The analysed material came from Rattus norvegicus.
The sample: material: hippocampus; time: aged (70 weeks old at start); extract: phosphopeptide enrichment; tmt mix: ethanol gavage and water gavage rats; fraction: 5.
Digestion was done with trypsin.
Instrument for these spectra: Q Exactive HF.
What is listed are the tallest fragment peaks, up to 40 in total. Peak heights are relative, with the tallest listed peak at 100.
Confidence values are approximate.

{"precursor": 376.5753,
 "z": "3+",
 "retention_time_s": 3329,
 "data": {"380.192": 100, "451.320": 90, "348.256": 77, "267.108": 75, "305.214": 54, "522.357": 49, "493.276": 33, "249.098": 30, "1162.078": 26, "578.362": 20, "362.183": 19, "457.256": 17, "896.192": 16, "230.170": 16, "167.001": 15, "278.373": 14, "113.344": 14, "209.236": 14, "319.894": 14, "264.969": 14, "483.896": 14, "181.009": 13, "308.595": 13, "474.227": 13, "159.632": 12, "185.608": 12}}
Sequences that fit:
1. EHLLLAK[TMTpro], probability 99%
Molecular formula: C46[13C]7H91N11[15N]2O13 | Calculated mass: 1126.7035 Da | Precursor mass error: +0.5 ppm | Bonds covered: 5 of 6 | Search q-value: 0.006 | Measured neutral mass: 1126.704 Da
Fragment matches: b(3) 380.192, y(1) 451.320, b(2) 267.108, cleaved tag 305.214, y(2) 522.357, b(4) 493.276, b(2)-H2O 249.098, b(3)-H2O 362.183